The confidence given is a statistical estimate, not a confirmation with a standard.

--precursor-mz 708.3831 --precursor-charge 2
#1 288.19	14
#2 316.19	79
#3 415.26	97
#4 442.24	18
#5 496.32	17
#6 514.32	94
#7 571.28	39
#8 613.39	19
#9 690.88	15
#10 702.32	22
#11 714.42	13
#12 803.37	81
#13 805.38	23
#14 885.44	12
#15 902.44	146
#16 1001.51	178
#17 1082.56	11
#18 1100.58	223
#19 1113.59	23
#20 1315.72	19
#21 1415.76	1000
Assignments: y4 442.24; y5 571.28; y6 702.32; y7 803.37; y8 902.44; y9 1001.51; y10 1100.58; b2 316.19; b3 415.26; b4 514.32; b5 613.39; y10-H2O 1082.56; b4-H2O 496.32; a2 288.19; prec 1415.76
Candidate: TK(+86.04)VVVTMEHSAK [90%]
PTMs: hydroxyisobutyrylation on K2; Calculated monoisotopic mass: 1414.7490 Da

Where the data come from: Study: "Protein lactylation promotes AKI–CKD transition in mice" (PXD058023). The sample originates from Mus musculus. Sample conditions: material: kidney. enzyme=trypsin. The experiment used timsTOF Pro as its mass spectrometer. The software merged each recognised isotope cluster into one peak at charge 1.